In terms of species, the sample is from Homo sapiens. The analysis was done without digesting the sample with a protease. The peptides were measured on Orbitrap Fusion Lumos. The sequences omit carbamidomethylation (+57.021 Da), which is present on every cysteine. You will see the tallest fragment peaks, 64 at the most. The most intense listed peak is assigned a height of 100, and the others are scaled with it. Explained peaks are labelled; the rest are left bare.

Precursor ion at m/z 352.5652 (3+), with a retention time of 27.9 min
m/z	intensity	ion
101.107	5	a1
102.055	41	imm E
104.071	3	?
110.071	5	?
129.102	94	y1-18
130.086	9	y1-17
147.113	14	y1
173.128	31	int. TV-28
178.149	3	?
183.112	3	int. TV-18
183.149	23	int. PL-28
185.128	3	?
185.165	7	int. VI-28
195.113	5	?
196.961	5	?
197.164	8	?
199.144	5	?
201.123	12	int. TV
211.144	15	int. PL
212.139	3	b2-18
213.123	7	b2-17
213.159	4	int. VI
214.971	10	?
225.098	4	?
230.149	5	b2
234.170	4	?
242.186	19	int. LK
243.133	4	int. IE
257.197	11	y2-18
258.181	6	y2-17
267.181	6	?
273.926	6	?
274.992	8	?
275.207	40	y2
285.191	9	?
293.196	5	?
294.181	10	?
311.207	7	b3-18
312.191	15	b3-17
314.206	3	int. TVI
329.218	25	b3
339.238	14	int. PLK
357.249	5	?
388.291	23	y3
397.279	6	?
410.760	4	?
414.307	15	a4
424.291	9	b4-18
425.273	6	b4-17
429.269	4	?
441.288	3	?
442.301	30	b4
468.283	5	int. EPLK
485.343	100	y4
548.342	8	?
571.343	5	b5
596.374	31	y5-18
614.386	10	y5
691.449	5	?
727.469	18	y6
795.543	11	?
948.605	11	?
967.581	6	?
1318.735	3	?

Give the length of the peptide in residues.
Residues: 9.

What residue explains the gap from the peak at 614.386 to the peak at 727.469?
The gap equals 113.083 and corresponds to leucine or isoleucine (L/I), which has a residue mass of 113.084.

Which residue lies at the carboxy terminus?
Lysine [K].

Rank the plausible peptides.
{"KTVIEPLKK": "very strong"}

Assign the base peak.
m/z 485.343 is identified as y4, representing the last 4 residues (PLKK), charge 1+.